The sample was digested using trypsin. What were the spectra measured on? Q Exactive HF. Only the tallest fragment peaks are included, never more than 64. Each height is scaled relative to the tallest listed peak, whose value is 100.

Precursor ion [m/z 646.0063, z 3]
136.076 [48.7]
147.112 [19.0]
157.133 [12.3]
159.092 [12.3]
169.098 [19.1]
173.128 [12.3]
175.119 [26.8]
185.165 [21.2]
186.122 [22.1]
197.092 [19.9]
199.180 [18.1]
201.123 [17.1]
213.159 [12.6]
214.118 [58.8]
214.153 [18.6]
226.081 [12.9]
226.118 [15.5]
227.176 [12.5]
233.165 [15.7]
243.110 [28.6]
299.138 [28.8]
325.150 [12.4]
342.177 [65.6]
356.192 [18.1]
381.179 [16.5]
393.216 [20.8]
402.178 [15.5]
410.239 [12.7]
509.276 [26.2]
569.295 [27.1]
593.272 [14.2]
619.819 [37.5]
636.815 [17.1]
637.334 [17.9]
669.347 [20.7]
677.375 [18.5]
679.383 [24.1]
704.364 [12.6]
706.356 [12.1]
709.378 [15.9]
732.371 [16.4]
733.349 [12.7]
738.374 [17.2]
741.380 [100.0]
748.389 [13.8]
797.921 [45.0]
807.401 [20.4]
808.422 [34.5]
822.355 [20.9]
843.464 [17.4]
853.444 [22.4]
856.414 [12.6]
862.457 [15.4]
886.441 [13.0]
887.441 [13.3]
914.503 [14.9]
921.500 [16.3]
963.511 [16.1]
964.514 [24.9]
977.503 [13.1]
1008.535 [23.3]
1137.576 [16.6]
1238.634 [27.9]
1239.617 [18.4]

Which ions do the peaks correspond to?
{"y1+ +K": 147.112, "y3+ +M(+15.99)S": 381.179, "y4+ +K": 509.276, "y6+ +AV": 679.383, "y7+ +E": 808.422, "y8+ +I": 921.500, "y9+ +S": 1008.535, "y10+ +E": 1137.576, "y10++": 569.295, "y11+ +T": 1238.634, "y11++": 619.819, "y12++ +V": 669.347, "y14++ +GS": 741.380, "y15++ +I": 797.921, "b2+ +VN": 214.118, "b3+ +Q": 342.177, "y13-NH3++": 704.364, "y14-CH4SO++": 709.378, "y14-H2O++": 732.371, "y16-NH3++": 853.444, "b2-NH3+": 197.092, "b3-NH3+": 325.150, "b12-H2O+": 1239.617, "b17-H2O++": 886.441, "a2+": 186.122, "internal-VT-CO": 173.128, "internal-VT": 201.123, "internal-NQ": 243.110, "internal-NQI": 356.192}

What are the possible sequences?
- VNQIGSVTESIEAVKM(+15.99)SK, 0.99